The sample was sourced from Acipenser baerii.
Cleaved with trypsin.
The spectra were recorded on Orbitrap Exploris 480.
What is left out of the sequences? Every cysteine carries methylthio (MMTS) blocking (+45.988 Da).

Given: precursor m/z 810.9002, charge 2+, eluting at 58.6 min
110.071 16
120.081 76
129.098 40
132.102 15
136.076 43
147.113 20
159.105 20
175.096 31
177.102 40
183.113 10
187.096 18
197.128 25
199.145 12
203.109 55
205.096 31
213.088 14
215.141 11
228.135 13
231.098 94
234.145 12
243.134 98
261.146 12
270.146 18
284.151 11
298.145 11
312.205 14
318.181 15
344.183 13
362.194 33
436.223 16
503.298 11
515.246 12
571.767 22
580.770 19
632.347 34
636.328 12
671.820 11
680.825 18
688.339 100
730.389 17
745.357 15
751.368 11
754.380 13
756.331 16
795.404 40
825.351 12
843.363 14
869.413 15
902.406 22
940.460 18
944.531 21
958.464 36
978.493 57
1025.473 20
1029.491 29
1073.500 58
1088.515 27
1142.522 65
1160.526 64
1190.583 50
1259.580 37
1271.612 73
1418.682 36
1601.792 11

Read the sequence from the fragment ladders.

Given a precursor m/z of 810.9002 and a charge of 2+, the neutral mass equals 1619.786 Da.

y ions in order from the C-terminus, measured from water plus a proton (19.018):
y1 132.102: +113.084 = L/I
y2 261.146: +129.044 = E
y3 362.194: +101.048 = T
From the last y ion up to MH+: 1258.60 = a gap (residues unknown)

b-ion ladder, read starting at the N-terminus, from a single proton (1.007):
b2 205.096: +204.089 = a mass that would fit F + G
b3 318.181: +113.085 = L/I
b5 503.298: +185.117 = a mass that would fit G + K
b6 632.347: +129.049 = E
b7 795.404: +163.057 = Y
b8 958.464: +163.060 = Y
b9 1073.500: +115.036 = D
b10 1160.526: +87.026 = S
b11 1259.580: +99.054 = V
Step from the final b ion to the whole peptide (MH+ - H2O): 343.20 = a gap (residues unknown)

Partial sequence: {204.089}L{185.117}EYYDSVTEL. L stands for leucine or isoleucine, which have the same mass.

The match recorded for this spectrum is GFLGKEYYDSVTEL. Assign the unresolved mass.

GF weighs 204.090, for the gap of 204.089.
GK weighs 185.116, for the gap of 185.117.
Peptide mass: 1619.772 Da (calculated).

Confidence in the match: confident, 99%
Assigned peaks:
m/z 132.102: y1 +L
m/z 261.146: y2 +E
m/z 362.194: y3 +T
m/z 205.096: b2 +GF
m/z 318.181: b3 +L
m/z 503.298: b5 +GK
m/z 632.347: b6 +E
m/z 795.404: b7 +Y
m/z 958.464: b8 +Y
m/z 1073.500: b9 +D
m/z 1160.526: b10 +S
m/z 580.770: b10^2
m/z 1259.580: b11 +V
m/z 680.825: b12^2 +T
m/z 745.357: b13^2 +E
m/z 243.134: y2-18
m/z 344.183: y3-18
m/z 940.460: b8-18
m/z 1142.522: b10-18
m/z 571.767: b10-18^2
m/z 671.820: b12-18^2
m/z 177.102: a2
m/z 213.088: int. TE-18
m/z 231.098: int. TE
m/z 120.081: immonium F
m/z 136.076: immonium Y